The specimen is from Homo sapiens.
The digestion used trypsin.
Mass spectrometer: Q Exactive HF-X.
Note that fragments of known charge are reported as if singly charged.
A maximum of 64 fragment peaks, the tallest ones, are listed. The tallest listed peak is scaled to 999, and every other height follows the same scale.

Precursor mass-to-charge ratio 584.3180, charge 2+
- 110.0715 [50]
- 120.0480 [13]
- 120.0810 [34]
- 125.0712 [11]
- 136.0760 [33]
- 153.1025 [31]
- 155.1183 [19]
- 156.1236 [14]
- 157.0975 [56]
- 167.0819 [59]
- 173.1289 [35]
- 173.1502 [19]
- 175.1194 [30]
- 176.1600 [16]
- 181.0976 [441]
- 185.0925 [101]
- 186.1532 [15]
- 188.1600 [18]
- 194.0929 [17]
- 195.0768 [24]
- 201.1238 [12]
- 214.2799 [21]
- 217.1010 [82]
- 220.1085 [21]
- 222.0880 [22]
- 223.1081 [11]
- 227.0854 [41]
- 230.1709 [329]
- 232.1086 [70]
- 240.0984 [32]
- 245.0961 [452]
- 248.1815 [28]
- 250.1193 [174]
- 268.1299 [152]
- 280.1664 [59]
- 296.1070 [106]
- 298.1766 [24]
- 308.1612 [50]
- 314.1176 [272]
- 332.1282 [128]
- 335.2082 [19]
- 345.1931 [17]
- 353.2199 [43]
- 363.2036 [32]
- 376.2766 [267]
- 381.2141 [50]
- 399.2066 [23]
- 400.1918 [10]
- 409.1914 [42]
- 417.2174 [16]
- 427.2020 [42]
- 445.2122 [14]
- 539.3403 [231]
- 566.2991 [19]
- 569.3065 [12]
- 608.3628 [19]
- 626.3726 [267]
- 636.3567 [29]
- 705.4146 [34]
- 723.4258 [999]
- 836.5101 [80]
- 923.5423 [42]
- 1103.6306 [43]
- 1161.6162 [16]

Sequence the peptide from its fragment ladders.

Precursor (2+) at m/z 584.3180: neutral mass 1166.621 Da.

The y ladder begins at 19.018 (water plus a proton) and is read from the C-terminus:
y1 376.2766: +357.2588 = K(+229.16)
y2 539.3403: +163.0637 = Y
y3 626.3726: +87.0323 = S
y4 723.4258: +97.0532 = P
y5 836.5101: +113.0843 = L/I
y6 923.5423: +87.0322 = S
What is left from the last y ion to MH+: 244.09 = possibly D + E, or M(+15.99) + P (order not shown)

Starting from a proton (1.007), the b series reads from the N-terminus:
b2 245.0961: +244.0888 = possibly D + E, or M(+15.99) + P (order not shown)
b3 332.1282: +87.0321 = S
b4 445.2122: +113.0840 = L/I

Combined: <244.0888>SLPSYK[+229.1629]. These steps give only the mass of each gap. Each L may be isoleucine.

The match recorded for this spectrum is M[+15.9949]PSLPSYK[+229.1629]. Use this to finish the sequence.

Gap 244.0888 -> M[+15.9949]P (244.088)
Whole peptide: calculated 1166.621 Da, measured 1166.621.

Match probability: 0.90
Alternative assignments: MP[+15.9949]SLPSYK[+229.1629] (0.10)
Peaks accounted for (first sequence): 120.0480 is a1, 136.0760 is imm(Y), 157.0975 is internal PS-CO, 167.0819 is internal PS-H2O, 173.1289 is internal SL-CO, 181.0976 is b2-CH4SO, 185.0925 is internal PS, 201.1238 is internal SL, 217.1010 is a2, 227.0854 is b2-H2O, 230.1709 is tag ion, 245.0961 is b2, 268.1299 is b3-CH4SO, 280.1664 is internal PSL-H2O, 298.1766 is internal PSL, 314.1176 is b3-H2O, 332.1282 is b3, 376.2766 is y1, 381.2141 is b4-CH4SO, 417.2174 is a4, 427.2020 is b4-H2O, 445.2122 is b4, 539.3403 is y2, 608.3628 is y3-H2O, 626.3726 is y3, 705.4146 is y4-H2O, 723.4258 is y4, 836.5101 is y5, 923.5423 is y6